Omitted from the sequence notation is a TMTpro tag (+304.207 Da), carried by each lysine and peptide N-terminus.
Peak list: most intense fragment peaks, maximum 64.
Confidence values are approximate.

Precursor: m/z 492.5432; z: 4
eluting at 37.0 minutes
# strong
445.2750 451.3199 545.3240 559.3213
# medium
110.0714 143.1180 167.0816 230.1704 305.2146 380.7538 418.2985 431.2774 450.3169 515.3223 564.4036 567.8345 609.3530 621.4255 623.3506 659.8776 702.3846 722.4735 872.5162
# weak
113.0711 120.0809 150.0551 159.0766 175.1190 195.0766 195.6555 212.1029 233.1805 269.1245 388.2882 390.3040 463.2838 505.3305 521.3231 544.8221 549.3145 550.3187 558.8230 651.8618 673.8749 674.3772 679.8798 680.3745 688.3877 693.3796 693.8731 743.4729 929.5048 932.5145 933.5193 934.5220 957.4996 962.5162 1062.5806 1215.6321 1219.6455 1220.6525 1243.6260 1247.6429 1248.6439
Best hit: ISVREPMQTGIK
Posterior probability: 99%
Other contenders: none
PTMs: only the fixed ones
Formula: C74[13C]14H153N19[15N]4O24S
Explained intensity: 57%
Protein: ATP synthase F(1) complex subunit alpha, mitochondrial (ATP5F1A, P25705)
Measured neutral mass: 1966.144 Da
Labelled peaks: [(451.3199, "y1"), (559.3213, "b7^2"), (445.2750, "b5^2"), (623.3506, "b8^2"), (621.4255, "y3"), (564.4036, "y2"), (305.2146, "intact tag"), (702.3846, "b10^2"), (872.5162, "b5-17"), (380.7538, "b4^2"), (418.2985, "b1"), (722.4735, "y4"), (674.3772, "b9^2+i"), (673.8749, "b9^2"), (505.3305, "b2"), (550.3187, "b7-18^2"), (159.0766, "internal TG"), (743.4729, "b4-17"), (693.8731, "b10-17^2"), (693.3796, "b10-18^2"), (390.3040, "a1")]

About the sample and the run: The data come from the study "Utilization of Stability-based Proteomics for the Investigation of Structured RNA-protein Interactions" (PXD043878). The biological source of the sample is Homo sapiens. Protease: trypsin. Instrument: Orbitrap Exploris 480, HCD.